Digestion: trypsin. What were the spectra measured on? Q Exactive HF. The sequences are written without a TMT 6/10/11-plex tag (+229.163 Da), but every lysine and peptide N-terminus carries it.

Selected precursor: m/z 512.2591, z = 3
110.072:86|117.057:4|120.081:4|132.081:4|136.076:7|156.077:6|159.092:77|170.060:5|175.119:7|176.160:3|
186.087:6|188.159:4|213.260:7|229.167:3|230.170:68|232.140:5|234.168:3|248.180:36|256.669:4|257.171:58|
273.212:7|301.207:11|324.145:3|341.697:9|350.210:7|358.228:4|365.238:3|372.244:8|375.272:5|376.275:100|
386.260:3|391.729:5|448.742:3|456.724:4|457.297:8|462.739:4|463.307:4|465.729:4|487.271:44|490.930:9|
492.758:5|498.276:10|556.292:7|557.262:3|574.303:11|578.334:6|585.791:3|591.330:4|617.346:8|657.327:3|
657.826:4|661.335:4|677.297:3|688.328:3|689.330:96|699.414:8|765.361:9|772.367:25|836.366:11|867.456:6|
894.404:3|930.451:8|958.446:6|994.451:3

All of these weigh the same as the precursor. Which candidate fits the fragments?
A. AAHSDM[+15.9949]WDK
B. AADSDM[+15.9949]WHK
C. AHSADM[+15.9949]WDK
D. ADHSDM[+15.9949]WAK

Candidate B. b and y ions matched to peaks: 3 for A, 10 for B, 2 for C and 2 for D.

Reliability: 0.99
Interpreted peaks:
376.275,y1 +K
257.171,y2 2+ +H
699.414,y3 +W
350.210,y3 2+
301.207,b1 +A
372.244,b2 +A
487.271,b3 +D
574.303,b4 +S
689.330,b5 +D
836.366,b6 +M[+15.9949]
341.697,y3-NH3 2+
556.292,b4-H2O
772.367,b6-CH4SO
958.446,b7-CH4SO
273.212,a1
661.335,a5
490.930,precursor-CH4SO 3+
324.145,internal WH
110.072,imm H
159.092,imm W
230.170,tag ion